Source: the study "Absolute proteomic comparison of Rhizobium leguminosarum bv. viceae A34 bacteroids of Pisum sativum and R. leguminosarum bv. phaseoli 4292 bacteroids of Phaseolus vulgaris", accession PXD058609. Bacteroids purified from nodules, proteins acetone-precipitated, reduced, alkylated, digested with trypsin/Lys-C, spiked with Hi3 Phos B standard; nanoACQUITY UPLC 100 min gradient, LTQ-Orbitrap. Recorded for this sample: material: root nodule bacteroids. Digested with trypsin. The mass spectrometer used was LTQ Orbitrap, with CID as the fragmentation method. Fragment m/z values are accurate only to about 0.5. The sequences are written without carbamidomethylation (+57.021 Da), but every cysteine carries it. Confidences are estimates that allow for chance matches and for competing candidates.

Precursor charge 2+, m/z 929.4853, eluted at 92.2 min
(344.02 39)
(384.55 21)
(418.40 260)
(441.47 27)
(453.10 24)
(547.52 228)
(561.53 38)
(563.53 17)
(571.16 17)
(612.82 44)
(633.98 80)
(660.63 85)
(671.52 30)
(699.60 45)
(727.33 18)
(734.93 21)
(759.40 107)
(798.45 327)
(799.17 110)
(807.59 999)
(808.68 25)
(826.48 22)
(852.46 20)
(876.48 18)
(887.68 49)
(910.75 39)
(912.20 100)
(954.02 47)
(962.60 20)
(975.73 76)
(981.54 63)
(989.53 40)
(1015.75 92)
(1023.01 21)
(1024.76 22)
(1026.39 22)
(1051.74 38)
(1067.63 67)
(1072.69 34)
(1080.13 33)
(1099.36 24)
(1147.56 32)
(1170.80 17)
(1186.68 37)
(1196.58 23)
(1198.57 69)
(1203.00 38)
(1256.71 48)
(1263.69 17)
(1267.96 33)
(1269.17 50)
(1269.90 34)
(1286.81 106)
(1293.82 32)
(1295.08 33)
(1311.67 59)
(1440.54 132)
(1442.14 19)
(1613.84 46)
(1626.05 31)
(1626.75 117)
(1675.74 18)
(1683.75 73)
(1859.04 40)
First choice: MIPTESALQQVLEWGR, probability 99%
PTMs: none | Elemental formula: C82H132N22O25S | Error: +5.7 ppm | Bond coverage: 10 of 15 | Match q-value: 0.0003 | Protein: Terpenoid/isoprenoid biosynthesis protein (GGE66_006434, A0A7W9ZZN9) | Organism: Rhizobium leguminosarum | Observed mass: 1856.956 Da | Residues the ladder does not order: M1-I2, P3-E5, S6-L8
Fragment annotation:
| m/z | ion |
|---|---|
| 418.40 | y3 |
| 547.52 | y4 |
| 660.63 | y5 |
| 759.40 | y6 |
| 798.45 | y14-H2O++ |
| 807.59 | y14++ |
| 887.68 | y7 |
| 1015.75 | y8 |
| 1198.57 | b11 |
| 1286.81 | y11 |
| 1293.82 | b12-H2O |
| 1311.67 | b12 |
| 1440.54 | b13 |
| 1613.84 | y14 |
| 1626.75 | b14 |
| 1683.75 | b15 |